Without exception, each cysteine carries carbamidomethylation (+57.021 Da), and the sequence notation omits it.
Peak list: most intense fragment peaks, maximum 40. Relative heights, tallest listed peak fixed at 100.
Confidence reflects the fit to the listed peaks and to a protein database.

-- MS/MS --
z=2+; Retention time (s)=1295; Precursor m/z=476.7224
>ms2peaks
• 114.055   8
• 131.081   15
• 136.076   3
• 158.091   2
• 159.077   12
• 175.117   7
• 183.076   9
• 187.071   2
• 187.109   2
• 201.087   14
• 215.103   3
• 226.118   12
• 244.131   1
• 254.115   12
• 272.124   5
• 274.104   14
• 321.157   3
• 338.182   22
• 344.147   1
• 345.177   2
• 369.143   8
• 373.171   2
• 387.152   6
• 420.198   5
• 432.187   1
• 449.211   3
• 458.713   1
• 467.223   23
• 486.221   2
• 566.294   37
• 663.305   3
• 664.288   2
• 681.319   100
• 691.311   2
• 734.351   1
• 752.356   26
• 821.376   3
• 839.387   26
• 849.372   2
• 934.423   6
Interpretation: (+42.01)-ASADVEYR, 99%
Mods: acetylation on the N-terminus
Chemical formula: C40H61N11O16
Matched intensity: 94%
Bonds covered: 7 of 7
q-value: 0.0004
Observed mass: 951.430 Da
Fragment matches:
114.06,b1
131.08,int(SA-CO)
136.08,immonium Y
158.09,y1-NH3
159.08,int(SA)
175.12,y1
183.08,b2-H2O
187.07,int(AD)
187.11,int(DV-CO)
201.09,b2
215.10,int(DV)
244.13,a3
254.12,b3-H2O
272.12,b3
274.10,int(SAD)
321.16,y2-NH3
338.18,y2
344.15,int(DVE)
369.14,b4-H2O
373.17,int(SADV)
387.15,b4
420.20,y7^2+
449.21,y3-H2O
467.22,y3
486.22,b5
566.29,y4
663.31,y5-H2O
664.29,y5-NH3
681.32,y5
734.35,y6-H2O
752.36,y6
821.38,y7-H2O
839.39,y7

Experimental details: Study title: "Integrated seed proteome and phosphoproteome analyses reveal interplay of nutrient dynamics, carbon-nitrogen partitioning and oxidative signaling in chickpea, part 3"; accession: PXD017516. Sample from Cicer arietinum. Digestion of the proteins employed trypsin. Data were collected on TripleTOF 6600.